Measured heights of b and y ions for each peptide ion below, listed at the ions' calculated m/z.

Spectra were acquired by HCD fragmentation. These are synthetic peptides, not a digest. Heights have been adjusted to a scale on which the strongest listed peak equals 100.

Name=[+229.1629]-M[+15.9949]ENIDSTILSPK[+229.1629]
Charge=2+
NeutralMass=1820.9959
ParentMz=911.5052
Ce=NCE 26
376.2757|10 y1
377.2056|7 b1
473.3285|100 y2
506.2482|8 b2
560.3605|49 y3
620.2911|5 b3
673.4446|23 y4
733.3752|8 b4
786.5287|7 y5
848.4022|28 b5
887.5764|5 y6
935.4341|3 b6
974.6083|35 y7
1036.4818|6 b7
1089.6353|11 y8
1149.5659|10 b8
1202.7194|4 y9
1262.6500|15 b9
1316.7623|6 y10
1349.6820|17 b10
1445.8049|4 y11

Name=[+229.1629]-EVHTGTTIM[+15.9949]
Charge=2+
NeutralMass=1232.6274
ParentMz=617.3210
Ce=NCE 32
166.0532|100 y1
279.1373|60 y2
348.6975|33 b4^2
359.2128|20 b1
377.2083|40 b5^2
380.1850|10 y3
427.7321|57 b6^2
458.2812|50 b2
478.2560|100 b7^2
481.2327|3 y4
534.7980|23 b8^2
595.3401|90 b3
639.3018|3 y6
696.3878|23 b4
753.4092|23 b5
854.4570|23 b6
955.5046|17 b7
1068.5887|7 b8

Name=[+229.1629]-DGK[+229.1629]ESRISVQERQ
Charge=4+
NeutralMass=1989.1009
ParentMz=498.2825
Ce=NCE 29
147.0764|13 y1
303.1775|9 y2
345.1971|40 b1
377.8889|15 b6^3
380.2419|4 b3^2
411.2178|2 y10^3
432.2201|4 y3
444.5943|4 b8^3
444.7632|68 b4^2
477.6171|9 b9^3
488.2792|6 b5^2
520.3033|16 b10^3
549.3110|100 y12^3
551.8018|75 y9^2
560.2787|12 y4
563.3175|26 b11^3
616.3231|3 y10^2
659.3471|6 y5
746.3792|6 y6
859.4632|4 y7

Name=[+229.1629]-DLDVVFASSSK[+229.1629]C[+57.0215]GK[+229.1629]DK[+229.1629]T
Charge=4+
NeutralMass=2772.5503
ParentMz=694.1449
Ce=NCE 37
120.0655|3 y1
345.1971|35 b1
458.2812|14 b2
475.3078|4 y4^2
477.3234|49 y2
503.8185|7 y5^2
508.6443|4 y7^3
537.6550|6 y8^3
566.6656|10 y9^3
573.3082|100 b3
583.8338|10 y6^2
592.3503|6 y3
595.6763|15 y10^3
619.3553|15 y11^3
668.3781|32 y12^3
672.3766|82 b4
701.4009|14 y13^3
734.4238|23 y14^3
762.4628|6 y7^2
766.4186|27 b15^3
771.4450|61 b5
772.7661|4 y15^3
804.4559|4 b11^2
805.9788|11 y8^2
810.4608|10 y16^3
849.4948|23 y9^2
884.4712|4 b12^2
893.0108|25 y10^2
918.5134|10 b6
928.5294|23 y11^2
989.5505|6 b7
1002.0636|30 y12^2
1051.5978|10 y13^2
1101.1320|1 y14^2
1158.6455|3 y15^2

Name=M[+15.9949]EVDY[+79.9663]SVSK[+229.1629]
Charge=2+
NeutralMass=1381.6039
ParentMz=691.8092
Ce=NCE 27
277.0853|54 b2
376.1537|58 b3
376.2757|39 y1
463.3078|100 y2
491.1806|14 b4
553.7703|9 y7^2
562.3762|29 y3
649.4082|51 y4
734.2103|8 b5
892.4379|12 y5
1007.4648|44 y6
1106.5332|9 y7

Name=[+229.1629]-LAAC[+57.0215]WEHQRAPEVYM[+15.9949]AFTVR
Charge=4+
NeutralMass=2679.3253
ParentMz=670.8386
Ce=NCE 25
452.2233|50 y7^2
522.3035|25 y4
560.2822|50 b12^3
645.3591|50 b4
647.6595|75 b14^3
696.6713|100 b15^3
720.3503|50 b16^3
740.3760|50 y6
839.9197|50 b12^2
860.9330|50 y14^2
889.4539|100 b13^2
903.4393|25 y7

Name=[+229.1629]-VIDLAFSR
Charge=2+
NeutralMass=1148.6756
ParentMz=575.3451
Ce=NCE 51
175.1190|36 y1
262.1510|8 y2
329.2386|29 b1
409.2194|4 y3
442.3227|11 b2
480.2565|5 y4
557.3496|100 b3
593.3406|23 y5
670.4337|18 b4
708.3675|2 y6
741.4708|5 b5
821.4516|1 y7

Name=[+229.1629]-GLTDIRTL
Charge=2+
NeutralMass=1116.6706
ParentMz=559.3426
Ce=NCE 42
132.1019|3 y1
233.1496|9 y2
287.1917|10 b1
389.2507|36 y3
400.2757|12 b2
443.2714|6 b6^2
493.7953|1 b7^2
501.3234|11 b3
502.3347|88 y4
616.3503|100 b4
617.3617|24 y5
718.4094|1 y6
729.4344|5 b5
831.4935|1 y7

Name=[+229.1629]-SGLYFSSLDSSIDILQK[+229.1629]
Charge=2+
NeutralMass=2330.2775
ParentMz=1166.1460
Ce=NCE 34
317.2022|26 b1
374.2237|26 b2
376.2757|100 y1
487.3078|100 b3
504.3343|81 y2
617.4184|80 y3
650.3711|92 b4
730.5024|83 y4
797.4395|44 b5
845.5294|31 y5
884.4716|29 b6
971.5035|18 b7
1045.6455|15 y7
1084.5876|24 b8
1132.6775|76 y8
1199.6146|86 b9
1247.7045|31 y9
1447.8206|16 y11
1534.8525|30 y12
1601.7897|31 b13

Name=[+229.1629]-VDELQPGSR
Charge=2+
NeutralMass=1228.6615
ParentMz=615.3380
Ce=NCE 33
175.1190|55 y1
262.1510|6 y2
319.1725|2 y3
329.2386|44 b1
416.2252|59 y4
444.2656|99 b2
544.2838|13 y5
573.3082|64 b3
657.3679|44 y6
686.3922|42 b4
786.4105|64 y7
814.4508|100 b5
901.4374|38 y8
968.5250|4 b7
1055.5570|14 b8

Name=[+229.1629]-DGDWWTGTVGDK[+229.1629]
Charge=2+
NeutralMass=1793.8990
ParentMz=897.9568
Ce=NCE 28
345.1971|17 b1
376.2757|83 y1
402.2186|4 b2
491.3027|5 y2
517.2455|100 b3
548.3242|26 y3
647.3926|11 y4
703.3249|20 b4
748.4402|5 y5
805.4617|23 y6
906.5094|26 y7
990.4518|10 b6
1047.4733|4 b7
1092.5887|14 y8
1148.5210|7 b8
1247.5895|10 b9
1278.6680|48 y9
1304.6108|3 b10
1419.6378|32 b11
1450.7164|7 y11